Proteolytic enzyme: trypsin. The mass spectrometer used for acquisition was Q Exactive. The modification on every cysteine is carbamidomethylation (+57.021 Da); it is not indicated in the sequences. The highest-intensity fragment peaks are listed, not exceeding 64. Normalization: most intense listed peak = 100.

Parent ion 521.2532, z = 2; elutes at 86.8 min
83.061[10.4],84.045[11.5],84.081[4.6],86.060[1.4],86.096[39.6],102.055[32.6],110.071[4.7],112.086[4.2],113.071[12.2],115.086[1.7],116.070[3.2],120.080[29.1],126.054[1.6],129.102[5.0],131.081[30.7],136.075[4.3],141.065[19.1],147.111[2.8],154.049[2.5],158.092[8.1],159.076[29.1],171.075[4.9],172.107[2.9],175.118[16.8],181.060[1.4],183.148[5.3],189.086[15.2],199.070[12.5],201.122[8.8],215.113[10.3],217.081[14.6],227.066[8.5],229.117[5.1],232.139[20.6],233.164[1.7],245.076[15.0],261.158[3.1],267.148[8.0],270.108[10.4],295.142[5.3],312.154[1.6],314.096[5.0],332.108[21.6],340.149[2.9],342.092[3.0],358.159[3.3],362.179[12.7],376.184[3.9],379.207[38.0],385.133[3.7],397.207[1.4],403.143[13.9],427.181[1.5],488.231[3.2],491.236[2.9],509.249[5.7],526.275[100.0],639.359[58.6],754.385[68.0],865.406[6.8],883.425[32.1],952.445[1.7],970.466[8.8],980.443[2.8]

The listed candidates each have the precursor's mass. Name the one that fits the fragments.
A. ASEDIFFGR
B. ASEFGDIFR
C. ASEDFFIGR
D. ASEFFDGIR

The answer is A. How many b and y ions match? 10 for A, 5 for B, 8 for C and 5 for D.

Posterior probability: 99%
Labelled peaks:
mz,ion
175.118,y1
232.139,y2
379.207,y3
526.275,y4
639.359,y5
754.385,y6
883.425,y7
970.466,y8
159.076,b2
403.143,b4
158.092,y1-NH3
215.113,y2-NH3
362.179,y3-NH3
509.249,y4-NH3
952.445,y8-H2O
141.065,b2-H2O
270.108,b3-H2O
385.133,b4-H2O
131.081,a2
189.086,internal-SE-CO
199.070,internal-SE-H2O
201.122,internal-DI-CO
217.081,internal-SE
227.066,internal-ED-H2O
229.117,internal-DI
233.164,internal-IF-CO
245.076,internal-ED
261.158,internal-IF
267.148,internal-FF-CO
295.142,internal-FF
314.096,internal-SED-H2O
332.108,internal-SED
340.149,internal-EDI-H2O
358.159,internal-EDI
376.184,internal-DIF
84.045,immonium E-H2O
86.096,immonium L/I
102.055,immonium E
112.086,immonium R-NH3
120.080,immonium F